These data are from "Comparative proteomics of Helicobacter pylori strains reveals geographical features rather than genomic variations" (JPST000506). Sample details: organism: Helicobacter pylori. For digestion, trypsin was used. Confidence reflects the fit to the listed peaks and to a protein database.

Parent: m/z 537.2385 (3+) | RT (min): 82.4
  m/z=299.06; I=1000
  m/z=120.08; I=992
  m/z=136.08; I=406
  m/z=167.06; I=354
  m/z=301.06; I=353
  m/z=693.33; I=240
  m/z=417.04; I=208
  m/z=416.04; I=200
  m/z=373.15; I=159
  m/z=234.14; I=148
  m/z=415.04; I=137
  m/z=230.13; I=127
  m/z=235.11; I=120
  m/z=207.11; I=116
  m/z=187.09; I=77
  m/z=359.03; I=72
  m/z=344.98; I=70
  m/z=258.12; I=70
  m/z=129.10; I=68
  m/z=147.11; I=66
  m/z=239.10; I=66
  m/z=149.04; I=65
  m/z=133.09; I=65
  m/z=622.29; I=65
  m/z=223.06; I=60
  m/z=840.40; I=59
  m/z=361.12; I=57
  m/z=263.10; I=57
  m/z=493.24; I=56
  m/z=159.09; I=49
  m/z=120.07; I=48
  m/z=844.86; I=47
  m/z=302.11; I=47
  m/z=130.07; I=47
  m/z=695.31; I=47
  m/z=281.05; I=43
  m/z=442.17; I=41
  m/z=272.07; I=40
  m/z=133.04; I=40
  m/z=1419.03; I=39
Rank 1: AWDFYSFAEC(cam)VSK - high, 99%
Chemical formula: C75H100N16O22S
Precursor error: +1.1 ppm
Cleavages seen: 8 of 12
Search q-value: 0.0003
Protein match: Phenylalanine--tRNA ligase beta subunit (pheT, P56145)
Assigned peaks: {"120.08": "F immonium", "129.10": "y1-H2O+", "133.04": "C(cam) immonium", "136.08": "Y immonium", "147.11": "y1+", "159.09": "W immonium", "207.11": "int. SF-CO", "230.13": "a2+", "234.14": "y2+", "235.11": "int. SF", "258.12": "b2+", "263.10": "int. DF", "302.11": "int. WD", "361.12": "int. AEC(cam)", "373.15": "b3+", "493.24": "y4+", "622.29": "y5+", "693.33": "y6+", "840.40": "y7+"}